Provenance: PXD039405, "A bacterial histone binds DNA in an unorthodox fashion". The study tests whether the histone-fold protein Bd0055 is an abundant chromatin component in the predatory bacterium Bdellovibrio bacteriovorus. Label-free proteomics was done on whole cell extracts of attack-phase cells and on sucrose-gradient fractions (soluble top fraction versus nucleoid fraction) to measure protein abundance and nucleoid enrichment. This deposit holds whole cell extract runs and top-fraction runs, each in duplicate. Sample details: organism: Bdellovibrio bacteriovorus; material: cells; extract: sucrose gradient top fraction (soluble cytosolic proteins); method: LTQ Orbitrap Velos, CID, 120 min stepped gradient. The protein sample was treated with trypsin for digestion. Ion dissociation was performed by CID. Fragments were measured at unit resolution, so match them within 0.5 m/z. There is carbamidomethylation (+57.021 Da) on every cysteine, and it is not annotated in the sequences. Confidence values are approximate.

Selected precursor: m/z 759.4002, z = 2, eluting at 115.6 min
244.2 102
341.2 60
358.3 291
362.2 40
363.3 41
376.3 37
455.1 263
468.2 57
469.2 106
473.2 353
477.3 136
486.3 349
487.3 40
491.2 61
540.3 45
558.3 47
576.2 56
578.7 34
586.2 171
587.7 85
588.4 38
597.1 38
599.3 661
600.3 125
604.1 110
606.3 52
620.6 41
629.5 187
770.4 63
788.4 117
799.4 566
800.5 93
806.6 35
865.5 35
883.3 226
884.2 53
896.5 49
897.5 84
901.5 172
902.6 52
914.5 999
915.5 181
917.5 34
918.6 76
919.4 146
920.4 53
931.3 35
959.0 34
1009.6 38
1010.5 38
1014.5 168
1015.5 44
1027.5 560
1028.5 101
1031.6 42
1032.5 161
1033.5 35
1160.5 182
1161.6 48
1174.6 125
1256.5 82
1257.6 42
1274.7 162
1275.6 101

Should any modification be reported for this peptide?
Yep: oxidation on M4.

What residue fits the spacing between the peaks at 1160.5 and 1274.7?
The distance between the peaks is 114.2, which fits the residue mass of asparagine (N), 114.0.

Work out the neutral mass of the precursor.
With 1.00728 as the proton mass, (m/z − 1.00728) × 2 = 1516.786 Da.

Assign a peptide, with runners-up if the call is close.
EITM(ox)LDSLLQNPK, 99%

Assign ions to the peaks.
mz,ion
244.2,y2
358.3,y3
486.3,y4
599.3,y5
799.4,y7
914.5,y8
1027.5,y9
1174.6,y10
587.7,y10++
491.2,b4
919.4,b8
1032.5,b9
1160.5,b10
1274.7,b11
341.2,y3-NH3
468.2,y4-H2O
469.2,y4-NH3
896.5,y8-H2O
897.5,y8-NH3
1009.6,y9-H2O
629.5,y11-H2O++
473.2,b4-H2O
586.2,b5-H2O
788.4,b7-H2O
1014.5,b9-H2O
1256.5,b11-H2O
576.2,a5
487.3,y4 isotope
600.3,y5 isotope
800.5,y7 isotope
915.5,y8 isotope
920.4,b8 isotope
1015.5,b9-H2O isotope
1028.5,y9 isotope
1033.5,b9 isotope
1161.6,b10 isotope

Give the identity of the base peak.
The ion y8 accounts for m/z 914.5: the last 8 residues (DSLLQNPK), charge 1+.

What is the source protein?
Phosphoglycerate kinase (pgk, P62410, Bdellovibrio bacteriovorus), residues 180 to 192.

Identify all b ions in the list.
b4, b8, b9, b10 and b11.

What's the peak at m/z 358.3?
For m/z 358.3, the assignment is y3: the last 3 residues (NPK), charge 1+.